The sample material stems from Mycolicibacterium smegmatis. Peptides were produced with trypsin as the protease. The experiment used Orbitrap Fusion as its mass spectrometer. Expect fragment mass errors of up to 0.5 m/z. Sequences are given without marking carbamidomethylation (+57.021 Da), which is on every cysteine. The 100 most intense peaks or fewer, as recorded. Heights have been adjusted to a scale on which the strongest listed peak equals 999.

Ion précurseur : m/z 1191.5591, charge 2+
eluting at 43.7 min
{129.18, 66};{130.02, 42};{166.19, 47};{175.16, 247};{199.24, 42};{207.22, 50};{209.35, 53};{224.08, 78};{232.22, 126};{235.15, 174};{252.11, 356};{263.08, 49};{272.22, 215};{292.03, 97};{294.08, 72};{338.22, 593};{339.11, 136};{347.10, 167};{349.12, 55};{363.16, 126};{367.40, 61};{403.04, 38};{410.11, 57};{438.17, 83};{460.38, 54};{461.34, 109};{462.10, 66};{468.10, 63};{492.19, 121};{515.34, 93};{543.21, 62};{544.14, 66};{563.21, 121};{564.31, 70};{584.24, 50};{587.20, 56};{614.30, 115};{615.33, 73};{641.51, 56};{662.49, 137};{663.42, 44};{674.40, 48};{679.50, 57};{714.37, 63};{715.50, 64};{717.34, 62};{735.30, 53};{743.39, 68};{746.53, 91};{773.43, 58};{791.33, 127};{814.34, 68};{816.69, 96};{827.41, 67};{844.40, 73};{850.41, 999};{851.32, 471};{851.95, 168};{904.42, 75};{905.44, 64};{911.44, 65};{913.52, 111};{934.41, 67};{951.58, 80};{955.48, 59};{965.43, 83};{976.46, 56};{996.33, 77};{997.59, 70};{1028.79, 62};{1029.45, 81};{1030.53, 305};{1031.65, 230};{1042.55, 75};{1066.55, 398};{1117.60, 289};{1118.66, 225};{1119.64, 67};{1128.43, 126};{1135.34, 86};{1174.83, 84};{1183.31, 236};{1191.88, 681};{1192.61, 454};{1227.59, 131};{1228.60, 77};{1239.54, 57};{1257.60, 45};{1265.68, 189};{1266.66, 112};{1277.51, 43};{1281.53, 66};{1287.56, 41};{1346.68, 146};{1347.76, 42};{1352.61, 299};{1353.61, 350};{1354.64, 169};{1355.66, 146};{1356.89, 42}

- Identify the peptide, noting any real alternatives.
  NHPGHAEAVEIVYDPAQTDYR
Match confidence: 0.99
Other possibilities: none

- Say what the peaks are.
  y1 +R = 175.16, y2 +Y = 338.22, y7 = 850.41, y8 +D = 965.43, y9 +Y = 1128.43, y10 +V = 1227.59, b2 +NH = 252.11, b3 +P = 349.12, b5 +GH = 543.21, b6 +A = 614.30, b7 +E = 743.39, b8 +A = 814.34, b9 +V = 913.52, b10 +E = 1042.55, b2-NH3 = 235.15, a2 = 224.08, a5 = 515.34, y7 M+1 = 851.32, y10 M+1 = 1228.60

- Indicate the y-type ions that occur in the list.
  y1, y2, y7, y8, y9 and y10.

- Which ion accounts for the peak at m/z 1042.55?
  The peak at m/z 1042.55 is assigned to b10, which represents the first 10 residues (NHPGHAEAVE), charge 1+.